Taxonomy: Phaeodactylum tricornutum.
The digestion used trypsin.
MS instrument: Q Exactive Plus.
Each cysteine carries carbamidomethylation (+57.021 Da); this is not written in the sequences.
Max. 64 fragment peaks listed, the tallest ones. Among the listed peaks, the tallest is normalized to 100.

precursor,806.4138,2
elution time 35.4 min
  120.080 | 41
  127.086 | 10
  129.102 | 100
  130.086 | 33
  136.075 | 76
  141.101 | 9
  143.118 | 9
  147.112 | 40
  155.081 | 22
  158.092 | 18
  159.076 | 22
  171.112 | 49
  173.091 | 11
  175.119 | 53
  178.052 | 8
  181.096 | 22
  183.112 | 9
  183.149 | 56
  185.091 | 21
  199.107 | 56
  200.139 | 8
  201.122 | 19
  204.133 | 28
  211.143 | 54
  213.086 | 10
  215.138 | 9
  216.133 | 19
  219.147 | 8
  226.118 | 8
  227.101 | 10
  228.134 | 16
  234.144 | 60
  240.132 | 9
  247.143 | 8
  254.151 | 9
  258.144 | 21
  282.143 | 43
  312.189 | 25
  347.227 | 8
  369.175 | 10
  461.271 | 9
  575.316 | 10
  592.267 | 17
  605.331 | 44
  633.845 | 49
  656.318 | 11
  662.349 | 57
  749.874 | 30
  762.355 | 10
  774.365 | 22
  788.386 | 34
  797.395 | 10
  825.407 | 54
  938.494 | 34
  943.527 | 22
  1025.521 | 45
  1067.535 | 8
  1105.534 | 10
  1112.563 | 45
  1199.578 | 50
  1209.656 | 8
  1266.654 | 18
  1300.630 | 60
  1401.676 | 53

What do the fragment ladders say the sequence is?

Precursor at m/z 806.4138 and 2+, hence neutral mass 1610.813 Da.

y ladder, starting at 19.018 for water plus a proton, read from the C-terminus:
y1 147.112: +128.094 = K
y2 234.144: +87.032 = S
y3 347.227: +113.083 = L/I
y4 461.271: +114.044 = N
y5 575.316: +114.045 = N
y6 662.349: +87.033 = S
y7 825.407: +163.058 = Y
y8 938.494: +113.087 = L/I
y9 1025.521: +87.027 = S
y10 1112.563: +87.042 = S
y11 1199.578: +87.015 = S
y12 1300.630: +101.052 = T
y13 1401.676: +101.046 = T
Difference between MH+ and the last y ion: 210.14 = a gap that fits L/I + P (order open)

b ladder from the N-terminus, baseline proton = 1.007:
b2 211.143: +210.136 = a gap that fits L/I + P (order open)
b3 312.189: +101.046 = T

The steps fix <210.136>TTSSSLYSNNLSK, where a mass stands for residues that they leave open. Read L as L or I.

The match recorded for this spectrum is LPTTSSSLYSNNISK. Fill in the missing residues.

210.136: LP, 210.137 by calculation
Total: 1610.815 Da calculated, 1610.813 Da from the precursor.

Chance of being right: 99%
Ions assigned: y(1) = 147.112, y(2) = 234.144, y(3) = 347.227, y(4) = 461.271, y(5) = 575.316, y(6) = 662.349, y(7) = 825.407, y(8) = 938.494, y(9) = 1025.521, y(10) = 1112.563, y(11) = 1199.578, y(12) = 1300.630, y(13) = 1401.676, y(14)^2 = 749.874, b(2) = 211.143, b(3) = 312.189, y(1)-H2O = 129.102, y(1)-NH3 = 130.086, y(2)-H2O = 216.133, b(7)-H2O = 656.318, a(2) = 183.149, prec-H2O^2 = 797.395, int. PT-CO = 171.112, int. PT-H2O = 181.096, int. SL-H2O = 183.112, int. PT = 199.107, int. NI-CO = 200.139, int. SL = 201.122, int. NI = 228.134, Imm-Y = 136.075